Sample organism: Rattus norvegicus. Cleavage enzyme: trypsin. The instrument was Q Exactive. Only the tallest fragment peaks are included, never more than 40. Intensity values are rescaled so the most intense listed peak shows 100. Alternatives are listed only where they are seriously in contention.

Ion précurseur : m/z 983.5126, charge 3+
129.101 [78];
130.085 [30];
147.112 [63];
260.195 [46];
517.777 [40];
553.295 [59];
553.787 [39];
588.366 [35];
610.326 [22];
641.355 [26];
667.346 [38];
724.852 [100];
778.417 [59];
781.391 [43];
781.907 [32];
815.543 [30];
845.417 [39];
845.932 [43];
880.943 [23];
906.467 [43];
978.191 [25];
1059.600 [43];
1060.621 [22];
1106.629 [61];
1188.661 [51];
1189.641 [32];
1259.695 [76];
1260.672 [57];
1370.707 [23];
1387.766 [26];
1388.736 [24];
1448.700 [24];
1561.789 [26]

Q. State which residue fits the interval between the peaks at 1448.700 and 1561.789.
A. Gap of 113.089 observed, consistent with residue mass 113.084 for leucine or isoleucine (L/I).

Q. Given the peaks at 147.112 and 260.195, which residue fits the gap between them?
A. A residue mass of 113.084, that of leucine or isoleucine (L/I), matches the observed gap of 113.083.

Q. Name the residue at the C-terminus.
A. Lysine (K)

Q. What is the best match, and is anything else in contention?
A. {"KALQEAHQQALDDLQAEEDKVNTLIK": 0.99}

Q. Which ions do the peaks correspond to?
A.
129.101 → y1-H2O
130.085 → y1-NH3
147.112 → y1
260.195 → y2
517.777 → b9++
553.295 → b10++
588.366 → y5
641.355 → b6
667.346 → b12++
724.852 → b13++
778.417 → b7
781.391 → b14++
815.543 → y7
845.417 → b15++
880.943 → b16++
906.467 → b8
1059.600 → y9
1188.661 → y10
1259.695 → y11
1370.707 → y12-NH3
1387.766 → y12
1448.700 → b13
1561.789 → b14

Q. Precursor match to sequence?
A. Referenced to the computed m/z of 983.5156, the error is -3.1 ppm.

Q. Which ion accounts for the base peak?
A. You are looking at b13++ at m/z 724.852, which corresponds to the first 13 residues (KALQEAHQQALDD), charge 2+.

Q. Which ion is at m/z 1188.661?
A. What appears at m/z 1188.661 is y10, namely the last 10 residues (EEDKVNTLIK), charge 1+.